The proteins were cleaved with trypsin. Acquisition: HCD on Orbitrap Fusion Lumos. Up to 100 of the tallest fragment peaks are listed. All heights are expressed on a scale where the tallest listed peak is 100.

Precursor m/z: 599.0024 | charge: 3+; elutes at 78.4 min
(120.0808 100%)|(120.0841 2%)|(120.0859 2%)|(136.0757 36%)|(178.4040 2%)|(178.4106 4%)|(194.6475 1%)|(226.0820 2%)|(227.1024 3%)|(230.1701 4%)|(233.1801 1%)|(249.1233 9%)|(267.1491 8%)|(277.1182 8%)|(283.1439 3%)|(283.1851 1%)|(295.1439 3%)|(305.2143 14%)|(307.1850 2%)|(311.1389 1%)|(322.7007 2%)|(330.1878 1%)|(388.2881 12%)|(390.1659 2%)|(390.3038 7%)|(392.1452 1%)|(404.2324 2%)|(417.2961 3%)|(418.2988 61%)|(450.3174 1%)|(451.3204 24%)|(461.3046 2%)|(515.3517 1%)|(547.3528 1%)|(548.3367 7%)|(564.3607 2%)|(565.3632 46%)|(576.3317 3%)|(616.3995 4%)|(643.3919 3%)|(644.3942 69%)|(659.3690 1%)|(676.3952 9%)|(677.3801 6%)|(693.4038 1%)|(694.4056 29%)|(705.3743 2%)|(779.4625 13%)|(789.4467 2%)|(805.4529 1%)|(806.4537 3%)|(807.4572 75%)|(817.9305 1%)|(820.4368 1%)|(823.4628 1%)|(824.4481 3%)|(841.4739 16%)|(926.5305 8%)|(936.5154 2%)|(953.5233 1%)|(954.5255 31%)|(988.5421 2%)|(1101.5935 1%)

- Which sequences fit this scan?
  (tmtpro)-LPEYFFENK(tmtpro) (99%)

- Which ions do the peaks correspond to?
  Imm-F 120.08, Imm-Y 136.08, int(PE) 227.10, int(FE-CO) 249.12, int(FF-CO) 267.15, int(FE) 277.12, int(YF-CO) 283.14, y2^2+ 283.19, int(FF) 295.14, intact tag 305.21, int(YF) 311.14, int(PEY) 390.17, a1 390.30, b1 418.30, y1 451.32, b2 515.35, y2-H2O 547.35, y2-NH3 548.34, y2 565.36, a3 616.40, b3 644.39, y3-H2O 676.40, y3-NH3 677.38, y3 694.41, a4 779.46, b4-H2O 789.45, b4 807.46, y4-H2O 823.46, y4-NH3 824.45, y4 841.47, a5 926.53, b5-H2O 936.52, b5 954.53, y5 988.54, b6 1101.59

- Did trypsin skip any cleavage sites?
  None were missed.

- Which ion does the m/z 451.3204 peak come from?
  That's y1 at m/z 451.3204, in other words the last residue (K), charge 1+.